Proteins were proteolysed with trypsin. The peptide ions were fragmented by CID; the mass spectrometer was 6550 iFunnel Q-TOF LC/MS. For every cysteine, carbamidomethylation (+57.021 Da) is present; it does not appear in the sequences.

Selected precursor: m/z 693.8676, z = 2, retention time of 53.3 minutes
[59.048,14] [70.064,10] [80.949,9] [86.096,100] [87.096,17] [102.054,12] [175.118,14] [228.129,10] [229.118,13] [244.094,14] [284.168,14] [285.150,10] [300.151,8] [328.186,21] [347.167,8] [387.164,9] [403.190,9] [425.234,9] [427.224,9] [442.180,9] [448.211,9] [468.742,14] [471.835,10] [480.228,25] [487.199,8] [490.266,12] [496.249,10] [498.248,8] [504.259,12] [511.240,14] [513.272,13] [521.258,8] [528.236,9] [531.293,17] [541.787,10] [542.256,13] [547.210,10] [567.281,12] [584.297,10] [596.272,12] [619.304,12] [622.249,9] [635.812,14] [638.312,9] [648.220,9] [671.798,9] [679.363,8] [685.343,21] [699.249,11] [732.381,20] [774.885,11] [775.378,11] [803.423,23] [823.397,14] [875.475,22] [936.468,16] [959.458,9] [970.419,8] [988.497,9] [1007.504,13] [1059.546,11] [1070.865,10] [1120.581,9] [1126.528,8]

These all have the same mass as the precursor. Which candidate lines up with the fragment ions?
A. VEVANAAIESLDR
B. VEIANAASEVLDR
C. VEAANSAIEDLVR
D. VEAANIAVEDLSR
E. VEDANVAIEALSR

Option A.

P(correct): 99%
Peak labels: 86.096 is immonium L/I | 102.054 is immonium E | 175.118 is y1+ | 229.118 is b2+ | 328.186 is b3+ | 490.266 is y4+ | 496.249 is b5-NH3+ | 513.272 is b5+ | 567.281 is b6-NH3+ | 584.297 is b6+ | 619.304 is y5+ | 635.812 is y12-NH3++ | 638.312 is b7-NH3+ | 685.343 is parent-NH3++ | 732.381 is y6+ | 803.423 is y7+ | 988.497 is y9+ | 1059.546 is y10+